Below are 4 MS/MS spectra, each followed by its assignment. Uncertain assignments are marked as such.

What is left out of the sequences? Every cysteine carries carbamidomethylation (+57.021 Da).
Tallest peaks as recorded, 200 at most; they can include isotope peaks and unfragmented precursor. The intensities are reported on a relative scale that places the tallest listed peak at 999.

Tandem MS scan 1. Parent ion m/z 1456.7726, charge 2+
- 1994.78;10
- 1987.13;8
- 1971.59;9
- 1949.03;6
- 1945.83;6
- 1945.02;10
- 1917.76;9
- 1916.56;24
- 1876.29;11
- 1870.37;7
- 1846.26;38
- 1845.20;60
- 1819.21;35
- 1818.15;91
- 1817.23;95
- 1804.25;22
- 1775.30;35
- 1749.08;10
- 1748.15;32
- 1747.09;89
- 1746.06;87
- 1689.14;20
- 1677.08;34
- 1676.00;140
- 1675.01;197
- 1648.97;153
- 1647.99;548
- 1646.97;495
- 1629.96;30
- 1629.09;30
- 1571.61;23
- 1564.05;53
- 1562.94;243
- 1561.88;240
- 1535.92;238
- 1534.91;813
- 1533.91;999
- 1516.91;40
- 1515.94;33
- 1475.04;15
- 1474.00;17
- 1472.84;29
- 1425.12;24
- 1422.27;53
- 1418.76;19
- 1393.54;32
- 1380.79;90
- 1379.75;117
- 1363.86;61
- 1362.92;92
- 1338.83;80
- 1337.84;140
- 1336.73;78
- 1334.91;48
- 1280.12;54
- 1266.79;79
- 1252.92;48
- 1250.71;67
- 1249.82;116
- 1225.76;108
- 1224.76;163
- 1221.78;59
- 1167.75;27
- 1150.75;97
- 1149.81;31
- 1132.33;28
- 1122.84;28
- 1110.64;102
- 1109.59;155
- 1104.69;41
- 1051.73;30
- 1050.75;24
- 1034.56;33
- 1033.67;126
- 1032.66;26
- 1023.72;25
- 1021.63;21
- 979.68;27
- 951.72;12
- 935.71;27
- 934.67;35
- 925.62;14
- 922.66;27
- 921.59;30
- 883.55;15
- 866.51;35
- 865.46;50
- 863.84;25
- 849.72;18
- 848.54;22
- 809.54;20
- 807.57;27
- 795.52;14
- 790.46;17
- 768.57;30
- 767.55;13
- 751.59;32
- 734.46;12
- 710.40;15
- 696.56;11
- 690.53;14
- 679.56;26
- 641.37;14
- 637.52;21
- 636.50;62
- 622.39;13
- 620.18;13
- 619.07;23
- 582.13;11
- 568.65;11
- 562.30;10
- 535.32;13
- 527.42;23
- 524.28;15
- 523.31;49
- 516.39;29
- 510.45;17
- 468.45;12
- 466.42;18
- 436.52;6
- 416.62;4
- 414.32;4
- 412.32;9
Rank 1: QILGQLDGGS(fo)VAVLPVIDSTNQYLLDR
Conf.: 0.75
Competing matches: other (0.25)
Matched peaks: 516.39 y4 | 523.31 b5-NH3 | 524.28 b5-NH3 13C | 636.50 b6-NH3 | 637.52 b6-NH3 13C | 679.56 y5 | 751.59 b7-NH3 | 768.57 b7 | 865.46 b9-NH3 | 866.51 b9-NH3 13C | 921.59 y7 | 979.68 b10-H2O | 1109.59 y9 | 1110.64 y9 13C | 1149.81 b12-H2O | 1150.75 b12-NH3 | 1167.75 b12 | 1224.76 y10 | 1225.76 y10 13C | 1249.82 b13-NH3 | 1250.71 b13-NH3 13C | 1266.79 b13 | 1337.84 y11 | 1338.83 y11 13C | 1362.92 b14-NH3 | 1363.86 b14-NH3 13C | 1379.75 b14 | 1380.79 b14 13C | 1515.94 y13-H2O | 1516.91 y13-NH3 | 1533.91 y13 | 1534.91 y13 13C | 1629.09 y14-H2O | 1646.97 y14 | 1647.99 y14 13C | 1689.14 b17 | 1746.06 y15 | 1747.09 y15 13C | 1804.25 b18 | 1817.23 y16 | 1818.15 y16 13C

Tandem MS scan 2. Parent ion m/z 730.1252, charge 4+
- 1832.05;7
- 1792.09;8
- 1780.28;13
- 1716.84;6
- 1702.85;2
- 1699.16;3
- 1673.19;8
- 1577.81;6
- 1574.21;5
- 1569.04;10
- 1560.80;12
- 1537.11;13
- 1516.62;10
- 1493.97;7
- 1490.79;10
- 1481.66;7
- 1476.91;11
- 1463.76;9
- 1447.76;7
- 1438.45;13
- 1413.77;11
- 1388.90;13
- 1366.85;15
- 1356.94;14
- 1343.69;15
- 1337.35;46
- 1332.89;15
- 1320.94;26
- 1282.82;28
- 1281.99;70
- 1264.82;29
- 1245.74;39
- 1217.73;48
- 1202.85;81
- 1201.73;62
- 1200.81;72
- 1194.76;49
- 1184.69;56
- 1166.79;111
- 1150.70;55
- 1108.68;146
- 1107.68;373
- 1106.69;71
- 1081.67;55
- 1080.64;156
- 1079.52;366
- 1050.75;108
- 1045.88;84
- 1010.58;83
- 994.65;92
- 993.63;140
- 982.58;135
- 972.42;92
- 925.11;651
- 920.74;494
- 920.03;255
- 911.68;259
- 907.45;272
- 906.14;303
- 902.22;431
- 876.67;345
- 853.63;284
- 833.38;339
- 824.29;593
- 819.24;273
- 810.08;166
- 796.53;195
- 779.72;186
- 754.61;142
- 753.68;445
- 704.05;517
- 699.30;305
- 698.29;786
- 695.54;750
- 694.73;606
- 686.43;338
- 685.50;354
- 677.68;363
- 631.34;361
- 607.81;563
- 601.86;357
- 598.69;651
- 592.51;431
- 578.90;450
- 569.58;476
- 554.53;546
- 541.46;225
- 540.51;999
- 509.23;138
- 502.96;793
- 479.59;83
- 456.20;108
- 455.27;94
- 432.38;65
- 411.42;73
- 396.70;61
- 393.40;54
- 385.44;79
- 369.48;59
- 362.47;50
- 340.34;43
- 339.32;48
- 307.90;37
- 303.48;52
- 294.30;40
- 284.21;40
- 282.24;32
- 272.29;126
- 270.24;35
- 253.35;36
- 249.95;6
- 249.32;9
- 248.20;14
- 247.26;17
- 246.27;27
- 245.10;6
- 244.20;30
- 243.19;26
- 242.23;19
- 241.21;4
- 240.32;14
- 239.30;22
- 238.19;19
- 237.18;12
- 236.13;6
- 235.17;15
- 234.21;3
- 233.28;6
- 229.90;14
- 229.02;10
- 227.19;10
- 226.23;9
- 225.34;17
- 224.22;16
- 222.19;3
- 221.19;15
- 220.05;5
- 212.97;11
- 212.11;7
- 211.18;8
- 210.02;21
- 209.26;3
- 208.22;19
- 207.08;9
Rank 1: KPPRPGAPGHLGSLASLSS(fo)PADSYNEGVK
Conf.: 0.35
Competing matches: KPPRPGAPGHLGSLASLS(fo)SPADSYNEGVK (0.35); KPPRPGAPGHLGS(fo)LASLSSPADSYNEGVK (0.10); KPPRPGAPGHLGSLAS(fo)LSSPADSYNEGVK (0.05); other (0.15)
The doubt is over which residue is modified.
Matched peaks, taking the likeliest candidate: 246.27 y2 | 432.38 y4 | 456.20 b14³⁺ or y8²⁺ | 479.59 b15³⁺ or b4 | 540.51 y10²⁺ or b17-H2O³⁺ | 796.53 y7 | 810.08 b17-H2O²⁺ | 819.24 b17²⁺ | 833.38 y16²⁺ | 853.63 b18-H2O²⁺ | 876.67 y17²⁺ | 920.03 b19²⁺ | 982.58 y9 | 1079.52 y10 | 1080.64 y10 13C | 1107.68 y22²⁺ | 1194.76 y11

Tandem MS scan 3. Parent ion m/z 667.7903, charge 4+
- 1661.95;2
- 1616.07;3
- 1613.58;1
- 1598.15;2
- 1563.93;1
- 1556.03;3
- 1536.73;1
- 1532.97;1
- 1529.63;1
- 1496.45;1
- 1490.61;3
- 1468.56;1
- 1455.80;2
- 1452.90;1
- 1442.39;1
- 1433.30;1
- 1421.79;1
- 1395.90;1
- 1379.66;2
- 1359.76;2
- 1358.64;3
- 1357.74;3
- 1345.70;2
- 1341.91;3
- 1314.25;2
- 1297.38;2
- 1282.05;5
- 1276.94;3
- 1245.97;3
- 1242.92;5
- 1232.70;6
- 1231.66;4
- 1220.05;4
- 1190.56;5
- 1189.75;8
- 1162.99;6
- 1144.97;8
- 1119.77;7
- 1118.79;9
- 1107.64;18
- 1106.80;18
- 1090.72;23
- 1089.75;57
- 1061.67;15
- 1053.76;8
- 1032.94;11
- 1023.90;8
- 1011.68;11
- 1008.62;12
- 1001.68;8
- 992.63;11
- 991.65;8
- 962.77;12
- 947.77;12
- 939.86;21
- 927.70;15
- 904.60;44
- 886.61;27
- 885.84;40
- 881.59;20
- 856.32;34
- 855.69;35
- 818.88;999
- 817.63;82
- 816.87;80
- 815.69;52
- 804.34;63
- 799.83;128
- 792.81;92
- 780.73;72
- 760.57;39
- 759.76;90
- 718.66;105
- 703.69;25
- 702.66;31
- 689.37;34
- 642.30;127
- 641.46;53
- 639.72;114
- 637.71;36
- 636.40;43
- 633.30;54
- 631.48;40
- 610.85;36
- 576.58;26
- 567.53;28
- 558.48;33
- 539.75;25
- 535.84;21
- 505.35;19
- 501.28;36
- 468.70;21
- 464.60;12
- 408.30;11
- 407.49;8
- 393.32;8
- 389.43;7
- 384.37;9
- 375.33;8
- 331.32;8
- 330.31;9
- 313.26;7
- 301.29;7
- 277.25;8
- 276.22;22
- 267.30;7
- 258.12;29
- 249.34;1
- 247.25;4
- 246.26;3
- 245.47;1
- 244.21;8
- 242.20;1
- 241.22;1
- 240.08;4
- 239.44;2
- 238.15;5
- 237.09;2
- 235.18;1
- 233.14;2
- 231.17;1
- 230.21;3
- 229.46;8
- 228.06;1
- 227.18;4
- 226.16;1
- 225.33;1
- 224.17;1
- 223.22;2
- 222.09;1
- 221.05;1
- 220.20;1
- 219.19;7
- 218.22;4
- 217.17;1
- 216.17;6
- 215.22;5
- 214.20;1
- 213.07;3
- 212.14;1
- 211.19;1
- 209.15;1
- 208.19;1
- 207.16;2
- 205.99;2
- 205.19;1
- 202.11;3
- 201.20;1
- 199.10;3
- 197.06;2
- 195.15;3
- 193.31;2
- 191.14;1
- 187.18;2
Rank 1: NTGGWNDYKNN(deam)NSSNWGGGRPDEK
Conf.: 0.35
Competing matches: NTGGWNDYKNNNSSN(deam)WGGGRPDEK (0.20); NTGGWNDYKNNN(deam)SSNWGGGRPDEK (0.15); NTGGWNDYKN(deam)NNSSNWGGGRPDEK (0.15); other (0.15)
The doubt is over which residue is modified.
Matched peaks, taking the likeliest candidate: 258.12 y2-H2O | 276.22 y2 | 468.70 y13³⁺ | 558.48 y10²⁺ | 633.30 b11²⁺ | 642.30 y17³⁺ | 702.66 y13²⁺ | 718.66 y19³⁺ | 759.76 y14²⁺ | 792.81 b22-NH3³⁺ or b22-H2O³⁺ | 799.83 y21³⁺ | 816.87 y15²⁺

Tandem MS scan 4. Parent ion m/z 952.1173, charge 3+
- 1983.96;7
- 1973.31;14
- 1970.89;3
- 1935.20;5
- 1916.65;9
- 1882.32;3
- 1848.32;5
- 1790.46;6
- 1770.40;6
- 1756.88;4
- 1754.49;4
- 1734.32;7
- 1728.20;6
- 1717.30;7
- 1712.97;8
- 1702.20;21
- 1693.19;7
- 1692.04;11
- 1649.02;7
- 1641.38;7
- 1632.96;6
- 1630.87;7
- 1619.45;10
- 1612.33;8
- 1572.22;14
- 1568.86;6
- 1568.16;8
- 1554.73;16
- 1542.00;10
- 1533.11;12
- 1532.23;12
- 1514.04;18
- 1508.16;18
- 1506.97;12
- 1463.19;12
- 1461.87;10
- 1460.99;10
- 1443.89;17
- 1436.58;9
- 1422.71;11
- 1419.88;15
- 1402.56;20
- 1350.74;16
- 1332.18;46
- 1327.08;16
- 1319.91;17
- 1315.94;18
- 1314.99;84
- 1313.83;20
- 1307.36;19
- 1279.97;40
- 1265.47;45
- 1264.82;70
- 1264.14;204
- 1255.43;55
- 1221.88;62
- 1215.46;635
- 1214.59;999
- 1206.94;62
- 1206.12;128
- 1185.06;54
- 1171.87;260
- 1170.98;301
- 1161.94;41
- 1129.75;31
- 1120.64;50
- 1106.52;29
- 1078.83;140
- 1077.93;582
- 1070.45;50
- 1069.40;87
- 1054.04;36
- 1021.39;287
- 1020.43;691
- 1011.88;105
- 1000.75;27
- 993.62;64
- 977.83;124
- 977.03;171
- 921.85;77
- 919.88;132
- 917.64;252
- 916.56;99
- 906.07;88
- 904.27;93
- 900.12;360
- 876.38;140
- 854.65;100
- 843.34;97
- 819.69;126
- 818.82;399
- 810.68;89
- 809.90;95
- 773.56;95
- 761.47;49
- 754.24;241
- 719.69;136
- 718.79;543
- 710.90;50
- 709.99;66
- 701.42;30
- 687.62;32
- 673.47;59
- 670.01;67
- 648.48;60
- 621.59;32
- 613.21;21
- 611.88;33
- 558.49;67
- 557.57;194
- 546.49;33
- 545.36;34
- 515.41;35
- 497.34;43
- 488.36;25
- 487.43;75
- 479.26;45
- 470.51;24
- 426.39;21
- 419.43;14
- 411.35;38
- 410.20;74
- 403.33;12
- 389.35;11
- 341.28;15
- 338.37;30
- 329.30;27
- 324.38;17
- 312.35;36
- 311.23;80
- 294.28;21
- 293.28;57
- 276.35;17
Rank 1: (fo)-QATVSWDSGGSDEAPPKPSRPGYPSPR
Conf.: 0.60
Competing matches: QAT(fo)VSWDSGGSDEAPPKPSRPGYPSPR (0.25); other (0.15)
The doubt is over which residue is modified.
Matched peaks, taking the likeliest candidate: 311.23 b3-H2O | 329.30 b3 | 410.20 b4-H2O | 515.41 b5 | 557.57 y10²⁺ | 621.59 y11²⁺ | 670.01 y12²⁺ | 718.79 y13²⁺ or y21³⁺ | 754.24 y14²⁺ | 773.56 y7 | 818.82 y15²⁺ | 876.38 y16²⁺ or y25³⁺ | 900.12 y26³⁺ | 919.88 b18²⁺ or y17²⁺ | 1020.43 y20²⁺ | 1077.93 y21²⁺ | 1170.98 y22²⁺ | 1402.56 b14-NH3

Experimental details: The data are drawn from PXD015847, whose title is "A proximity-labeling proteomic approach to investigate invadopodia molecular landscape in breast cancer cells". The sample originates from Homo sapiens. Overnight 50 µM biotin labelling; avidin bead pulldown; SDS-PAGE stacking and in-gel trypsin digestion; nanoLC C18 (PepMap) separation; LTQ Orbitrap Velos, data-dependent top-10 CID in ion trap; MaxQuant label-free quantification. Protein digestion was performed with trypsin. Recorded on LTQ Orbitrap Velos. Fragment tolerance: 0.5 m/z.